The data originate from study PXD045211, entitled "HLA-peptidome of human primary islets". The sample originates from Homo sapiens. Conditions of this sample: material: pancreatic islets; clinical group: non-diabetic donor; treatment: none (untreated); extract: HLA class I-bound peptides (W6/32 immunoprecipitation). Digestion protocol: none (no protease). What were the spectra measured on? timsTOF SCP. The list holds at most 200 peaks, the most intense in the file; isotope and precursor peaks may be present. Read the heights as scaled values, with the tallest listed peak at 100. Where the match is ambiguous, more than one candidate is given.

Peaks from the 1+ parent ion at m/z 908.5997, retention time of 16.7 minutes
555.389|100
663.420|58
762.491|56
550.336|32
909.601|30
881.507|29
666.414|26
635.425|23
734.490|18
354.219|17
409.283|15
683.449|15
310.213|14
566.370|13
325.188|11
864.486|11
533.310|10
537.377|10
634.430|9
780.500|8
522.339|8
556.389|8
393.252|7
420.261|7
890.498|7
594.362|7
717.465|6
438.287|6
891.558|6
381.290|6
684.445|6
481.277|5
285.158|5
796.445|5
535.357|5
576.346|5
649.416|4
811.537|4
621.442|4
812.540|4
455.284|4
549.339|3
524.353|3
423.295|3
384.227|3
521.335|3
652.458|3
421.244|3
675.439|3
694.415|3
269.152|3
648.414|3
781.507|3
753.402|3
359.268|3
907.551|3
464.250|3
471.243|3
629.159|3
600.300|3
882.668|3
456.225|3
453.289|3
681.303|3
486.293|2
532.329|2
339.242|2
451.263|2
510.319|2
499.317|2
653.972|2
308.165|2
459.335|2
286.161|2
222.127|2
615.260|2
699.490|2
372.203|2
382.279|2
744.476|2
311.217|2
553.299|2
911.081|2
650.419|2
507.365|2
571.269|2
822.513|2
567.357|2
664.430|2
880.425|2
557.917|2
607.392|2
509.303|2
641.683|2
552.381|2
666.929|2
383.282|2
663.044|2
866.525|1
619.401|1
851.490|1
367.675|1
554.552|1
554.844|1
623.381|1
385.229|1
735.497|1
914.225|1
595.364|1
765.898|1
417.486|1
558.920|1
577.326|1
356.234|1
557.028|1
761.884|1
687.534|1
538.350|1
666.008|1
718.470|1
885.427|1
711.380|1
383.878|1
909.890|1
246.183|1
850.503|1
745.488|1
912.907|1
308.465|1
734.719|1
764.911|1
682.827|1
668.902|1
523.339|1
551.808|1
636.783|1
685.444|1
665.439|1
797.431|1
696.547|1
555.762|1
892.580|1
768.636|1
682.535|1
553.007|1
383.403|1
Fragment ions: 246.183 is y2+; 310.213 is internal-PVI; 311.217 is internal-PVI M+1; 325.188 is internal-QPV; 354.219 is b3+; 359.268 is y3+; 409.283 is internal-PVIV; 451.263 is b4+; 453.289 is internal-KQPV; 522.339 is a5+; 523.339 is a5+ M+1; 532.329 is b5-H2O+; 533.310 is b5-NH3+; 550.336 is b5+; 555.389 is y5+; 556.389 is y5+ M+1; 635.425 is a6+; 663.420 is b6+; 664.430 is b6+ M+1; 665.439 is b6+ M+2; 666.414 is y6-NH3+; 683.449 is y6+; 684.445 is y6+ M+1; 685.444 is y6+ M+2; 734.490 is a7+; 735.497 is a7+ M+1; 744.476 is b7-H2O+; 745.488 is b7-H2O+ M+1; 762.491 is b7+; 811.537 is y7+; 812.540 is y7+ M+1; 891.558 is precursor-NH3+
Assignment: PKQPVIVK (0.99)
Mods: none; Calculated monoisotopic mass: 907.5855 Da; Mass error: +7.6 ppm; Intensity explained: 56%; Cleavages seen: 7 of 7; Protein match: Large ribosomal subunit protein uL15 (RPL27A, P46776); Species: Homo sapiens